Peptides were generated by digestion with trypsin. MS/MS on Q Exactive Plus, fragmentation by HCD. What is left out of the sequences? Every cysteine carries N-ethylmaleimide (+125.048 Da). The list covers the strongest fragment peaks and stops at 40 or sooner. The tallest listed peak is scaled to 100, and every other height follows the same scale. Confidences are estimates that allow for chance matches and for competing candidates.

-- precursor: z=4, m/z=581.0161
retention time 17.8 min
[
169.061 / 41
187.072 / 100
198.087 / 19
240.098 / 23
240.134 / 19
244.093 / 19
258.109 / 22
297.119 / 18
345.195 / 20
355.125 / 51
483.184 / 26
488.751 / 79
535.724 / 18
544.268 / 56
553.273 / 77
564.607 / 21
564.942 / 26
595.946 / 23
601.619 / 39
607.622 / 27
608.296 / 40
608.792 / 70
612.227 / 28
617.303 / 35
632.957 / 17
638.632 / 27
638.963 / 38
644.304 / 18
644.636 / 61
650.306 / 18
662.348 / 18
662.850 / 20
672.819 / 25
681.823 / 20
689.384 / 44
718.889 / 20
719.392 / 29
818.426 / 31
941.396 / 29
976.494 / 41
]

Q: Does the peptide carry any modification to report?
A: No, there is none to report.

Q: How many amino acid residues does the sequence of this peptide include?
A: A total of 21 residues.

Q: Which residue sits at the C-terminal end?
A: Lysine, i.e. K.

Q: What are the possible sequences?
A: EGGEQEKSNEQEGTEGDKIEK (99%)

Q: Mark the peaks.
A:
b2-H2O	169.06
b2	187.07
int(EQ-H2O)	240.10
b3	244.09
int(EQ)	258.11
y6^2+	345.20
b4-H2O	355.13
b5-H2O	483.18
y9^2+	488.75
b10-H2O^2+	535.72
y10-H2O^2+	544.27
y10^2+	553.27
y15^3+	564.61
y15^3+ 13C	564.94
y16^3+	607.62
y11-H2O^2+	608.30
y11-NH3^2+	608.79
b6-H2O	612.23
y11^2+	617.30
y17^3+	650.31
y12-H2O^2+	672.82
y12^2+	681.82
y6	689.38
y7	818.43
b9-H2O	941.40
y9	976.49

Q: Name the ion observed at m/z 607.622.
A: The identity of the m/z 607.622 peak is y16^3+: the last 16 residues (EKSNEQEGTEGDKIEK), charge 3+.

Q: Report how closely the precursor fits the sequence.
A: That is an error of +2.2 ppm, since the calculated m/z is 581.0148.